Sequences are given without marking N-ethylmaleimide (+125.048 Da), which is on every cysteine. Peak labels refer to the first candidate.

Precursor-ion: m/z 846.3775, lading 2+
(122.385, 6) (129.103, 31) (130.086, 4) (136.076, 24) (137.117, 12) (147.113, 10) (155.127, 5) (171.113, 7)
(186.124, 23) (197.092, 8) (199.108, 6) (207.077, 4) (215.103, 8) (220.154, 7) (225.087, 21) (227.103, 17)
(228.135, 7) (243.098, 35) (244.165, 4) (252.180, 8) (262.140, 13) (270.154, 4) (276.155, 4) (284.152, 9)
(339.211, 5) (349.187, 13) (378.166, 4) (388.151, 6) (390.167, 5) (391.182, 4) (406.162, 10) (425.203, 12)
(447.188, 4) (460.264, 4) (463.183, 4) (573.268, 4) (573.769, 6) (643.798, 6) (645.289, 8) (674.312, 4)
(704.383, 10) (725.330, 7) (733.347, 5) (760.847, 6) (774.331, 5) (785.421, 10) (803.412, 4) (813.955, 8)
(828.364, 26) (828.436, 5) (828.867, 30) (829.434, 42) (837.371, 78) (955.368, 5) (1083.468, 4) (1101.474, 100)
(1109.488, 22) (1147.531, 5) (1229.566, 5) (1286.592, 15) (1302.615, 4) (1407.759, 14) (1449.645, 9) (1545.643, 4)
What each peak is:
1101.474  y9
837.371  precursor-H2O^2
243.098  b2
129.103  y1-H2O
136.076  imm Y
186.124  internal-GK
225.087  b2-H2O
1286.592  y11
262.140  y2
349.187  internal-YGK
425.203  y3
406.162  b3
147.113  y1
1449.645  y12
645.289  y5
215.103  a2
171.113  internal-PT-CO
725.330  y12^2
388.151  b3-H2O
760.847  y13^2
643.798  y11^2
199.108  internal-PT
1229.566  y10
774.331  y6
463.183  b4
1545.643  b13
378.166  a3
573.268  b5-H2O
1083.468  y9-H2O
130.086  y1-NH3
Leading candidate: (ac)-EAYGKPTEEGYYDK
Chance of being right: 80%
Lower-ranked matches: n/a
Measured neutral mass: 1690.740 Da

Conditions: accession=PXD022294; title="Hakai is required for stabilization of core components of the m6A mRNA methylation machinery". The sample originates from Drosophila melanogaster. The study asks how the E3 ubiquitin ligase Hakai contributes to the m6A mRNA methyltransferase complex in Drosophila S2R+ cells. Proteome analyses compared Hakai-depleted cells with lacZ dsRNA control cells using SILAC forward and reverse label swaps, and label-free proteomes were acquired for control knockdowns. Sample conditions: strain: S2R+; material: cells; silac mix: Hakai knockdown (heavy) vs lacZ control knockdown (light), forward. Digestion: trypsin. These are HCD spectra acquired on Q Exactive Plus.